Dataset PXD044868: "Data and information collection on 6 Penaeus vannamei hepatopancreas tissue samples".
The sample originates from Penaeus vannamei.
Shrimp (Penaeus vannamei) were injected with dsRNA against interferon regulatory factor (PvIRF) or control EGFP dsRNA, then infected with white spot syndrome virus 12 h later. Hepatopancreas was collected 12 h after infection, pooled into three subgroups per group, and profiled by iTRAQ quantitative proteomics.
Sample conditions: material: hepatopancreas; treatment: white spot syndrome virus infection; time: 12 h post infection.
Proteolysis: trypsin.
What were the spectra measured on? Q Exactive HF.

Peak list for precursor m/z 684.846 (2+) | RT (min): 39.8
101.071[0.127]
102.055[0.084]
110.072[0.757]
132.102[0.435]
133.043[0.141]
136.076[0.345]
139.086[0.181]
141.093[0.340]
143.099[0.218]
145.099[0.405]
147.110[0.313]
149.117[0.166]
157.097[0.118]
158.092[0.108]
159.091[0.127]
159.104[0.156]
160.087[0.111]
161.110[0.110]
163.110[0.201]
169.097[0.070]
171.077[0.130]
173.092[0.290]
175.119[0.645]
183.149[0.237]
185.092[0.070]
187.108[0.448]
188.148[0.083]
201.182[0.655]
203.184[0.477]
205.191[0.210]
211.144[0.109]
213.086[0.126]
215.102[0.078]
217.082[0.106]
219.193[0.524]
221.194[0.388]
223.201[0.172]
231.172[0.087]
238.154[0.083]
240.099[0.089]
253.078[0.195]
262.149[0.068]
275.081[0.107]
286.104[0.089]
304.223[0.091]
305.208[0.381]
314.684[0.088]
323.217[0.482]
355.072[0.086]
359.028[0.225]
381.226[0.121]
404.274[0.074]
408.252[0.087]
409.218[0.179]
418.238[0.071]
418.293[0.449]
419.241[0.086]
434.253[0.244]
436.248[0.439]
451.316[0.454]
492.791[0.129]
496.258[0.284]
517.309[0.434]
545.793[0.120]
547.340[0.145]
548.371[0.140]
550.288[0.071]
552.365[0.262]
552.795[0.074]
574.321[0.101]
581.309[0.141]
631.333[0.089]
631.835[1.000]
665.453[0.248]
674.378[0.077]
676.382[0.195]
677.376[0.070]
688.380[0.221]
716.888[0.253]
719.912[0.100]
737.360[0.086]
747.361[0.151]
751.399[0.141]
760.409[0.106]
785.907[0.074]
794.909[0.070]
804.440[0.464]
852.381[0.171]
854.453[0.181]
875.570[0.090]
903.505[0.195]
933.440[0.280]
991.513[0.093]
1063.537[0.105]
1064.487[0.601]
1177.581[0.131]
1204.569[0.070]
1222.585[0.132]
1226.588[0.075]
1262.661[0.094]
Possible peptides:
#1 (itraq8)-MWDDVTAAR | 0.90
PTMs: an iTRAQ 8-plex tag on the N-terminus | Formula: C52[13C]7H93N16[15N]O18S | Monoisotopic mass: 1367.6810 Da | Bond coverage: 6 of 8 | From protein: Adenosine deaminase (C7M84_016424, A0A3R7LX68) | Neutral mass: 1367.677 Da
Identified fragments: 175.119: y1 | 418.238: y4 | 517.309: y5 | 747.361: y7 | 933.440: y8 | 436.248: b1 | 737.360: b3 | 852.381: b4 | 158.092: y1-NH3 | 408.252: a1 | 159.091: W immonium
Probable second peptide in the scan: (itraq8)-EIEQVC(cam)NPIITK(itraq8) [z=3] - 451.316: y1 | 547.340: b2 | 552.365: y2 | 676.382: b3 | 804.440: b4 | 903.505: b5 | 1063.537: b6 | 1177.581: b7